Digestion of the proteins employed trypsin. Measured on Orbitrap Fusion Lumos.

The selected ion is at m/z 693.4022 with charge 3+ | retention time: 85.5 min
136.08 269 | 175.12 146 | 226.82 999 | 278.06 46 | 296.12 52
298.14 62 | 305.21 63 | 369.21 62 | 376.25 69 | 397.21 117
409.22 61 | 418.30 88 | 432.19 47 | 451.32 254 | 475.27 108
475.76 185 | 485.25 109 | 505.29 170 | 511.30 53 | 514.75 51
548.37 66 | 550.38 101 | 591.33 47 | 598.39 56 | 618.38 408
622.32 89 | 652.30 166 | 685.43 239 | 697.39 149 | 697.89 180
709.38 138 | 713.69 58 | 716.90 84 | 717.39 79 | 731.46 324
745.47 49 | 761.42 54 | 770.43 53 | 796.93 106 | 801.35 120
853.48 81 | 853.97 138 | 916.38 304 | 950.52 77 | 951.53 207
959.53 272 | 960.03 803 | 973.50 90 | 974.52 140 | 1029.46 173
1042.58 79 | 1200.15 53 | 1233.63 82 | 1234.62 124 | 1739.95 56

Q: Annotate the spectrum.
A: y1+ +R (175.12), y6+ (685.43), y9+ +ELD (1042.58), y12++ +AYR (716.90), b1+ +(tmtpro)-L (418.30), b9++ (697.39), b10++ +Q (761.42), b11++ +A (796.93), b12++ +L (853.48), y10-NH3++ (591.33), immonium Y (136.08), intact tag (305.21), b9++ M+1 (697.89)

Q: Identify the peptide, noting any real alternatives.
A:
- (tmtpro)-LVEAYRELDQALVVR: very high

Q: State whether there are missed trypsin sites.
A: n = 1; after R6.

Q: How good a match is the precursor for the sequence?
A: theoretical_mz=693.4025; error=-0.4 ppm.

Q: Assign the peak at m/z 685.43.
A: The peak at m/z 685.43 belongs to y6+, i.e. the last 6 residues (QALVVR), charge 1+.

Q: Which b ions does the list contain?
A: b1, b9, b10, b11 and b12.